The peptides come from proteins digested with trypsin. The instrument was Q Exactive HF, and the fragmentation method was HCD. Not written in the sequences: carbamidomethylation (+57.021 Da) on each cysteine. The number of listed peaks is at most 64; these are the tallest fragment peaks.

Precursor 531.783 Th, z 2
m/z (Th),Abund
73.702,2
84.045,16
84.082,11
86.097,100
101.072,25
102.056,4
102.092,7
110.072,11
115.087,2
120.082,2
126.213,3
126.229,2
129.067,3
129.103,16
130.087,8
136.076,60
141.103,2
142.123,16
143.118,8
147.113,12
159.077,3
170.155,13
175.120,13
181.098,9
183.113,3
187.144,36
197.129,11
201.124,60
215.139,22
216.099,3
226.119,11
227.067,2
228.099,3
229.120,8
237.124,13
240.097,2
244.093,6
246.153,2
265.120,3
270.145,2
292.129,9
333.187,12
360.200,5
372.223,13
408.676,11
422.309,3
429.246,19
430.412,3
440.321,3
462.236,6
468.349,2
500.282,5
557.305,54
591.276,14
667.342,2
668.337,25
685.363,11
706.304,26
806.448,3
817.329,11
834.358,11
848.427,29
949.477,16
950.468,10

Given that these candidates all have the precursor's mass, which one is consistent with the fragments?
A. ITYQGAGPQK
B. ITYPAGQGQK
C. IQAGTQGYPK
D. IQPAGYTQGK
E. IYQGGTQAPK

A - ITYQGAGPQK. Per candidate, the matched b and y ions number 9 for A, 5 for B, 2 for C, 2 for D and 3 for E.

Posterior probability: 0.99
Identified fragments: Q-NH3 immonium 84.045, K-NH3 immonium 84.082, L/I immonium 86.097, Q immonium 101.072, int(GA) 129.067, y1-H2O 129.103, y1-NH3 130.087, Y immonium 136.076, y1 147.113, a2 187.144, b2-H2O 197.129, b2 215.139, int(PQ) 226.119, int(TY-CO) 237.124, int(TY) 265.120, int(YQ) 292.129, y3 372.223, y4 429.246, y5 500.282, y6 557.305, y7-NH3 668.337, y7 685.363, y8 848.427, y9 949.477